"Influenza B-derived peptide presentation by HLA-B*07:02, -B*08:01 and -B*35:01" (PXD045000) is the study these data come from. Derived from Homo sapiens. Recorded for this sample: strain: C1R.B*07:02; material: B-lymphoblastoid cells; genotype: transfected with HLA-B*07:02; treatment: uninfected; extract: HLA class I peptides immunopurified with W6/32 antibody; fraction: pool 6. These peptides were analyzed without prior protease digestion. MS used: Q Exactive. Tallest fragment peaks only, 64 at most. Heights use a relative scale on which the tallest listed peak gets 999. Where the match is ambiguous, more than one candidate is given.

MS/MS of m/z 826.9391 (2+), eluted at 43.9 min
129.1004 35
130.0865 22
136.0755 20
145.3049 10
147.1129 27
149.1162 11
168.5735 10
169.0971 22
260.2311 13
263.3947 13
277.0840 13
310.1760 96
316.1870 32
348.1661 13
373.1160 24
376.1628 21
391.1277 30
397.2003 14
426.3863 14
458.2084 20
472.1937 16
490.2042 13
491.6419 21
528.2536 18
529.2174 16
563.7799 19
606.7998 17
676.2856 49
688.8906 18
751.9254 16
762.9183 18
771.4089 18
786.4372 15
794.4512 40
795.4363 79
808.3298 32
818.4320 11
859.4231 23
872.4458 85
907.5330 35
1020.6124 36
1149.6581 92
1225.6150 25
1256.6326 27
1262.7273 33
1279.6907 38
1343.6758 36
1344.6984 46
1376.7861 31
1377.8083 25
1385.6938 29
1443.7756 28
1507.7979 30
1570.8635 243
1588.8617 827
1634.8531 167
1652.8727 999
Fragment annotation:
prec: 1652.87
y2: 310.18
y9: 1149.66
y6: 794.45
b11-CH4SO: 1279.69
y8: 1020.61
b11: 1343.68
y1-H2O: 129.10
y7: 907.53
y10: 1262.73
y11: 1376.79
b3: 391.13
y1: 147.11
b3-H2O: 373.12
b7: 859.42
y1-NH3: 130.09
Y immonium: 136.08
y11(2+): 688.89
b10-H2O(2+): 606.80
b2: 277.08
prec-NH3(2+): 818.43
Assignment: EM[Oxidation]NIEIIRNTLYK
How sure: confident, 99%
Modified residues: oxidation on M2
Formula: C72H121N19O23S
Intensity explained: 45%
Bond coverage: 8 of 12
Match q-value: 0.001
Protein match: V-type proton ATPase subunit d 1 (ATP6V0D1, P61421)
Location: 175-187
Species: Homo sapiens
Stretches of unproven order: E1-M2, R8-L11